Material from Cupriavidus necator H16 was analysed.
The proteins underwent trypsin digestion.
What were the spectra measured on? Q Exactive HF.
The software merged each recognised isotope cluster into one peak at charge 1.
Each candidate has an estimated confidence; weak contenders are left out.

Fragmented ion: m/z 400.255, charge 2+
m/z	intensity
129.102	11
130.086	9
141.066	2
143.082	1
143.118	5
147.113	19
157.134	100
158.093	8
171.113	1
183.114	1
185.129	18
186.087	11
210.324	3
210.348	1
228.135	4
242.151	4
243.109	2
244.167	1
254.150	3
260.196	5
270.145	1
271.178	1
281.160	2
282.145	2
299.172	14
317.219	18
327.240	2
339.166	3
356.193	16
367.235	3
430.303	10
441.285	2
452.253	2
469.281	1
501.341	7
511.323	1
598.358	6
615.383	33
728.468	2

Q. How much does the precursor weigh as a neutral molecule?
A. By the relation M = (m/z − 1.00728) × 2, M is 798.495 Da.

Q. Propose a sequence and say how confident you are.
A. ALNALGIK
Est. probability: 99%

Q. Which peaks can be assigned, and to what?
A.
- 129.102: y1-H2O
- 130.086: y1-NH3
- 143.118: int. LG-CO
- 147.113: y1
- 157.134: a2
- 158.093: int. NA-CO
- 171.113: int. LG
- 185.129: b2
- 186.087: int. NA
- 228.135: int. LN
- 242.151: int. ALG
- 260.196: y2
- 271.178: a3
- 281.160: b3-H2O
- 282.145: b3-NH3
- 299.172: b3
- 317.219: y3
- 356.193: int. NALG
- 430.303: y4
- 501.341: y5
- 598.358: y6-NH3
- 615.383: y6
- 728.468: y7

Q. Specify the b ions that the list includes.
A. b2 and b3.